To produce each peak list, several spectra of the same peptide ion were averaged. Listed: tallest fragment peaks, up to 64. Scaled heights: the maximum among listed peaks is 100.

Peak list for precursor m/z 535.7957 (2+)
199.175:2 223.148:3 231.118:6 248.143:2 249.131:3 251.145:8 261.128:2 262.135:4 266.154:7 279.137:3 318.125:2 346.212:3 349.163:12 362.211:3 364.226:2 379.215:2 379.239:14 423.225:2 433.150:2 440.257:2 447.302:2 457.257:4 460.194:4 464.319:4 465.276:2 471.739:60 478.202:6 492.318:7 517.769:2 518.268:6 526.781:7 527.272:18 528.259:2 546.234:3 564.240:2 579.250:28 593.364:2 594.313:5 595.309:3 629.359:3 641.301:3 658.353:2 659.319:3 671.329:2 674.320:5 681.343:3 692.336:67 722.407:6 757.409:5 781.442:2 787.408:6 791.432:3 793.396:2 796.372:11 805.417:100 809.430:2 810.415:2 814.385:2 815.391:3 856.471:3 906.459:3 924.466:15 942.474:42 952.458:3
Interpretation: KHIITESDK (prob. 0.99)
Mods: none
Molecular formula: C46H79N13O16
Calculated monoisotopic mass: 1069.5768 Da
From protein: Glycolate oxidase 1 (GO1, A0A3L6E0R4)
Organism: Zea mays
Identified fragments: y7 = 805.42 | y6 = 692.34 | y8²⁺ = 471.74 | y8 = 942.47 | y5 = 579.25 | precursor-NH3²⁺ = 527.27 | b8 = 924.47 | b3 = 379.24 | y3 = 349.16 | internal HI = 251.15 | b4 = 492.32 | precursor-H2O²⁺ = 526.78 | b2 = 266.15 | b6 = 722.41 | y4 = 478.20 | y7-H2O = 787.41 | y6-H2O = 674.32 | y2 = 262.14 | internal IITE = 457.26 | a4 = 464.32 | y4-H2O = 460.19 | internal HI-CO = 223.15 | b8-H2O = 906.46 | b2-NH3 = 249.13 | b3-NH3 = 362.21 | b7-H2O = 791.43 | internal HIIT = 465.28 | b7 = 809.43 | b5 = 593.36 | internal TESD = 433.15 | internal HII = 364.23 | internal TES = 318.13 | a7 = 781.44 | b2-H2O = 248.14

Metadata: The sample was prepared from Zea mays. Fragmentation technique: CID.